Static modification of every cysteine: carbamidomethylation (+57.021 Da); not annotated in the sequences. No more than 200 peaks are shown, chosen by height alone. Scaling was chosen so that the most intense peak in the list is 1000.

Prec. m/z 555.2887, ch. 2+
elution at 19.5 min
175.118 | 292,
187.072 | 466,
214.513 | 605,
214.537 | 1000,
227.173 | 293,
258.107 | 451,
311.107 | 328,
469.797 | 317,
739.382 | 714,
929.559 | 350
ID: ADALNAEHIR (very likely, 90%)
Modified residues: none
Formula: C46H76N16O16
Calculated monoisotopic mass: 1108.5625 Da
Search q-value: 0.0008
Observed mass: 1108.563 Da
Stretches of unproven order: A1-D2, N5-I9
Ions assigned:
* 175.118 = y1
* 187.072 = b2
* 258.107 = b3
* 739.382 = y6

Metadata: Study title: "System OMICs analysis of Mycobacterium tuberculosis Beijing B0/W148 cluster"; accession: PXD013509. The sample material stems from Mycobacterium tuberculosis. Sample details: material: cells; medium: Middlebrook 7H9 with OADC; extract: whole-cell lysate, in-gel trypsin digest. Enzymatic digestion was performed using trypsin. Spectra from Q Exactive.